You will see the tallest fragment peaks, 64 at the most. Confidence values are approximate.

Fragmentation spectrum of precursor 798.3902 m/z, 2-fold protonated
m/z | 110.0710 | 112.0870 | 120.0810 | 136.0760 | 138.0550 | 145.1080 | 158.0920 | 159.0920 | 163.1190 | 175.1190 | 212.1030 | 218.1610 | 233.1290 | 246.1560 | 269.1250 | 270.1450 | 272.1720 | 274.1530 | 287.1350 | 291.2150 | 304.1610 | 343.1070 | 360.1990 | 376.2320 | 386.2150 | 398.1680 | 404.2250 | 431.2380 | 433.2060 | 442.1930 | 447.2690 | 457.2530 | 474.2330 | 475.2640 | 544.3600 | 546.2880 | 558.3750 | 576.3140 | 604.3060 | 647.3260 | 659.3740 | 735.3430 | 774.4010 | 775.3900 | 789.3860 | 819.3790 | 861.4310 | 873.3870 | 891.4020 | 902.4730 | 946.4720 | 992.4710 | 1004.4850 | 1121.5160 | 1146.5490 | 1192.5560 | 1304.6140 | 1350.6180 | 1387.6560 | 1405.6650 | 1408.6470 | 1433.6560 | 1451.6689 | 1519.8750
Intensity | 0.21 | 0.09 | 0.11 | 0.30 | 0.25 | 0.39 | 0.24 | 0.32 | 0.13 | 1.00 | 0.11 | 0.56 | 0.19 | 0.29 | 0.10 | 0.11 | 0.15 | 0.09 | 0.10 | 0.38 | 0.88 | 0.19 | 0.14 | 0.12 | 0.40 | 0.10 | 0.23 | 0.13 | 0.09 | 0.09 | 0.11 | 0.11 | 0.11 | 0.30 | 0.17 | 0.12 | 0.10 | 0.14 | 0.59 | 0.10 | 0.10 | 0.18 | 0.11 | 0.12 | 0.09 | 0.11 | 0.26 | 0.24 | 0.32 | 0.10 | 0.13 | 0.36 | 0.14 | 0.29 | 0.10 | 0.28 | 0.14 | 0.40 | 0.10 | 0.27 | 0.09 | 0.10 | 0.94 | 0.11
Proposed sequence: [+144.1021]-TGTAEMSS[+27.9949]ILEER (confidence 80%); else [+144.1021]-TGTAEMS[+27.9949]SILEER (confidence 5%)
The peaks do not settle the modification site.
From protein: ATP synthase F(1) complex subunit alpha, mitochondrial (Atp5f1a, Q03265) | Position in protein: 46-58 | Organism: Mus musculus
Peak labels for the leading candidate:
112.0870,imm R-NH3
145.1080,cleaved tag
158.0920,y1-NH3
175.1190,y1
218.1610,a1
246.1560,b1
287.1350,y2-NH3
304.1610,y2
376.2320,a3
386.2150,b3-H2O
404.2250,b3
433.2060,y3
447.2690,a4
457.2530,b4-H2O
475.2640,b4
546.2880,y4
576.3140,a5
604.3060,b5
659.3740,y5
735.3430,b6
774.4010,y6
789.3860,parent-H2O++
861.4310,y7
992.4710,y8
1121.5160,y9
1192.5560,y10
1350.6180,y12

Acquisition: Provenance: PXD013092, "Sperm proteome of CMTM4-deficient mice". The sample derives from Mus musculus. Sample conditions: material: sperm; itraq mix: Cmtm4 knockout and wild type. Protease used: trypsin. The mass spectrometer was Q Exactive.